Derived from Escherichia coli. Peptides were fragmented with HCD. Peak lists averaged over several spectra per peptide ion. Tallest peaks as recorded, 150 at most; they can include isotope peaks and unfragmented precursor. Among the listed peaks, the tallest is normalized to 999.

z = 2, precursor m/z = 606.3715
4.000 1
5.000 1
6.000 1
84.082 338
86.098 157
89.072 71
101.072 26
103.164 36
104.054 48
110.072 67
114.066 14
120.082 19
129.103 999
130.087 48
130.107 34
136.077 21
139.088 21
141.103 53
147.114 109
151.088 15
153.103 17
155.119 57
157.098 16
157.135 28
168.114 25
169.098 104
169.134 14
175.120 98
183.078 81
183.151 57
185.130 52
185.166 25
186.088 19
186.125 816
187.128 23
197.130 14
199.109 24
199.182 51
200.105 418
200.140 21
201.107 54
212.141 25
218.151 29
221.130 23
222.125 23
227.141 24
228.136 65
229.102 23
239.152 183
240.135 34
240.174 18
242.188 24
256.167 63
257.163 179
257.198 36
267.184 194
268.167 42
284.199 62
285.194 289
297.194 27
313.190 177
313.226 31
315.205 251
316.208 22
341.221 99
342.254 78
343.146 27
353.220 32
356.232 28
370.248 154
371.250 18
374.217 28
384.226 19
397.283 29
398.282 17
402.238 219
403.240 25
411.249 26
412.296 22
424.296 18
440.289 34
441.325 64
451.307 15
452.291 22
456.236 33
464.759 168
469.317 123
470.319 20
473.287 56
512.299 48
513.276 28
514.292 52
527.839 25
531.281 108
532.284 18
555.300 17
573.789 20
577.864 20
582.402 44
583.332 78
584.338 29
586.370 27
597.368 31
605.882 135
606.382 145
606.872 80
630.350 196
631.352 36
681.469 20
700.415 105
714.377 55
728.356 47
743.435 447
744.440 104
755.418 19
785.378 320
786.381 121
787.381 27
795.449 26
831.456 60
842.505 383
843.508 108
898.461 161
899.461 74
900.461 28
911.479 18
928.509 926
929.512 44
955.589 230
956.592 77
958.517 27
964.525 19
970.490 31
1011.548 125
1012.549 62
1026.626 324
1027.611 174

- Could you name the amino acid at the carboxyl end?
  That is lysine (K).

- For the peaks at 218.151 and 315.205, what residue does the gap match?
  Observed 97.054, residue mass 97.053, matched to proline (P).

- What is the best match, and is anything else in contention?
  GKALVIVESPAK
ID confidence: 99%

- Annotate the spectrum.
  129.103 = y1-H2O; 186.125 = b2; 743.435 = y7; 842.505 = y8; 84.082 = imm(K-NH3); 1026.626 = y10; 315.205 = y3; 955.589 = y9; 402.238 = y4; 630.350 = y6; 239.152 = b3-H2O; 257.163 = b3; 86.098 = imm(L/I); 370.248 = b4; 606.382 = parent(2+); 469.317 = b5; 147.114 = y1; 531.281 = y5; 843.508 = y8+i; 169.098 = b2-NH3; 744.440 = y7+i; 342.254 = a4; 956.592 = y9+i; 441.325 = a5; 284.199 = int(ALV); 130.087 = y1-NH3; 582.402 = b6; 631.352 = y6+i; 240.135 = b3-NH3; 130.107 = y1-H2O+i; 353.220 = b4-NH3; 597.368 = parent-H2O(2+); 313.226 = int(KAL); 397.283 = int(ALVI); 218.151 = y2; 513.276 = y5-H2O; 297.194 = y3-H2O; 168.114 = b2-H2O; 403.240 = y4+i; 187.128 = b2+i; 316.208 = y3+i; 412.296 = int(KALV); 452.291 = b5-NH3; 200.140 = y2-H2O; 577.864 = y11(2+); 470.319 = b5+i; 681.469 = b7; 384.226 = y4-H2O; 532.284 = y5+i; 371.250 = b4+i; 451.307 = b5-H2O

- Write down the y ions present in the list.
  y1, y2, y3, y4, y5, y6, y7, y8, y9, y10 and y11.

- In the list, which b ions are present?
  b2, b3, b4, b5, b6 and b7.

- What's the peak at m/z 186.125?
  m/z 186.125 is labelled b2, which refers to the first 2 residues (GK), charge 1+.

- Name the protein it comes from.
  DNA topoisomerase 1 (topA, P06612), residues 2 to 13.